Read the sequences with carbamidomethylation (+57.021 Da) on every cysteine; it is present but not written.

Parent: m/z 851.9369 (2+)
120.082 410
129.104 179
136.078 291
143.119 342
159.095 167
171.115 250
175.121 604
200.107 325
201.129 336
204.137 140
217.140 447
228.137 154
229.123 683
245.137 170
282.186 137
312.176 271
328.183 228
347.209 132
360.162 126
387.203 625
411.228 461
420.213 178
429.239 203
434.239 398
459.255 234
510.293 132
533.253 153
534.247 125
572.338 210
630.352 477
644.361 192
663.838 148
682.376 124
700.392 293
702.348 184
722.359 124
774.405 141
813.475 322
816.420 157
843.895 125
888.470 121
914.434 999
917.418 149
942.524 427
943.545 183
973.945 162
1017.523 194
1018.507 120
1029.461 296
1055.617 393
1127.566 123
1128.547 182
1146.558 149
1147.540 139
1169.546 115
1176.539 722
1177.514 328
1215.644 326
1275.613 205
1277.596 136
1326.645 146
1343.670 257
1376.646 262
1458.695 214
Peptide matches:
  MLDQCLELQLFHR (prob. 0.99)
Mods: only the fixed ones | Formula: C74H119N21O21S2 | Calculated mass: 1701.8331 Da | Explained intensity: 30% | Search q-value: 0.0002 | Observed mass: 1701.859 Da | Order not shown by the fragments: M1-L2
Peak labels:
120.08	Imm-F
175.12	y1
217.14	a2
245.14	b2
312.18	y2
360.16	b3
459.26	y3
572.34	y4
663.84	y10-17^2+
700.39	y5
813.48	y6
942.52	y7
1055.62	y8
1215.64	y9
1326.65	y10-17
1343.67	y10
1458.70	y11

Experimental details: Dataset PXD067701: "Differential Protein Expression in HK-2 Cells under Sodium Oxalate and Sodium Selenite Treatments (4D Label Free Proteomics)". Origin (species): Homo sapiens. Conditions of this sample: strain: HK-2; material: cells. The peptides result from digestion with trypsin. These are HCD spectra acquired on Q Exactive.